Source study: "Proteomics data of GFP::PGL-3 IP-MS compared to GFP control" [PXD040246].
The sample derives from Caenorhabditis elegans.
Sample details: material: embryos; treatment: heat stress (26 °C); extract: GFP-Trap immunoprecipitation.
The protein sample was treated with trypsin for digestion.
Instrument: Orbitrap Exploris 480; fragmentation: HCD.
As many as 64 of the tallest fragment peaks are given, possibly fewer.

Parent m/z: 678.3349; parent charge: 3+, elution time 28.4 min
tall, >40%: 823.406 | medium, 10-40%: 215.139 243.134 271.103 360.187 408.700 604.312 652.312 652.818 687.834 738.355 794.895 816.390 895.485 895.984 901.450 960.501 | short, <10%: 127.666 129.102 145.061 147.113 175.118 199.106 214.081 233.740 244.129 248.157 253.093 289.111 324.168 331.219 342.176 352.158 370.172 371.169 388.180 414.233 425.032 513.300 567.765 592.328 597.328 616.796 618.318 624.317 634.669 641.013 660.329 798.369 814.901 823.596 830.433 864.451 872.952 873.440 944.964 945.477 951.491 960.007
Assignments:
823.41	y16 2+
738.36	y14 2+
816.39	y7
408.70	y7 2+
687.83	y13 2+
901.45	y18 2+
794.90	y15 2+
215.14	int LT
271.10	b4-H2O
360.19	a5
604.31	y5
652.82	y12 2+ isotope
652.31	y12 2+
944.96	y19 2+
214.08	b3-H2O
388.18	b5
175.12	y1
289.11	b4
370.17	b5-H2O
814.90	y16-NH3 2+
145.06	b2
616.80	y11 2+
244.13	int SGV
331.22	y2
Likeliest peptide: GSSGVGLTAAVTTDPDSGERR
Reliability: very high
Mods: none
Calculated monoisotopic mass: 2031.9821 Da
Mass error: +0.4 ppm
Intensity explained: 65%
Neutral mass: 2031.983 Da
Residues whose order the peaks leave open: G1-S2, V11-D14, P15-D16, S17-E19